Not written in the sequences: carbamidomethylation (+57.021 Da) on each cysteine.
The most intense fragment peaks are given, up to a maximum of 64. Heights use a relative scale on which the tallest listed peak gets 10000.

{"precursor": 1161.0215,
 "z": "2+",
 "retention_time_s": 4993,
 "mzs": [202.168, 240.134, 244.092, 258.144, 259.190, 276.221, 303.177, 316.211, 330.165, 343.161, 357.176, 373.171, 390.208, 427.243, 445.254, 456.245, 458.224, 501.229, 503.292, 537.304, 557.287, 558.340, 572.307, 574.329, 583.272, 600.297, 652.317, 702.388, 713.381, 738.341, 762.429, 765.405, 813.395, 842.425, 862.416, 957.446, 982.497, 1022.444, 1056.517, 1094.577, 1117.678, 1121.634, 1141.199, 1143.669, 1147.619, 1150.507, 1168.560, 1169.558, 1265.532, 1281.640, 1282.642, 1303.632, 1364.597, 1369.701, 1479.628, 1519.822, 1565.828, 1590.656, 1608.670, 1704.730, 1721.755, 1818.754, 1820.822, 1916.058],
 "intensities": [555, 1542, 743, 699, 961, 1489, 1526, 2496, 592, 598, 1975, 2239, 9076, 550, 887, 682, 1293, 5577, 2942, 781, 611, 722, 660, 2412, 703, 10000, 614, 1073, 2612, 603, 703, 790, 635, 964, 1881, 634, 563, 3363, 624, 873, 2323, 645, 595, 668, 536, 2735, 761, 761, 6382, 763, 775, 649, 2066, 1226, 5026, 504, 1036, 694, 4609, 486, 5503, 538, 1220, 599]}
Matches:
* [Carbamyl]-TLDQVLEDVDQCCQALSQR, very high, 99%
PTMs: carbamylation on the N-terminus | Precursor mass error: -6.0 ppm | Organism: Homo sapiens | Residues whose order the peaks leave open: T1-L2, Q18-R19
Fragment ions: b(2)-18 = 240.134, internal DQ = 244.092, b(2) = 258.144, y(2) = 303.177, internal DQV = 343.161, internal LDQ = 357.176, b(3) = 373.171, y(3) = 390.208, internal LDQV = 456.245, b(4) = 501.229, y(4) = 503.292, y(5) = 574.329, b(5)-17 = 583.272, b(5) = 600.297, y(6) = 702.388, b(6) = 713.381, b(7) = 842.425, y(7) = 862.416, b(8) = 957.446, y(8) = 1022.444, b(9) = 1056.517, y(9) = 1150.507, y(10) = 1265.532, y(11) = 1364.597, y(12) = 1479.628, y(13)-18 = 1590.656, y(13) = 1608.670, y(14)-17 = 1704.730, y(14) = 1721.755, b(15) = 1818.754, y(15) = 1820.822

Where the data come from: The sample under study is from Homo sapiens. Protease used: trypsin. Fragmented using HCD.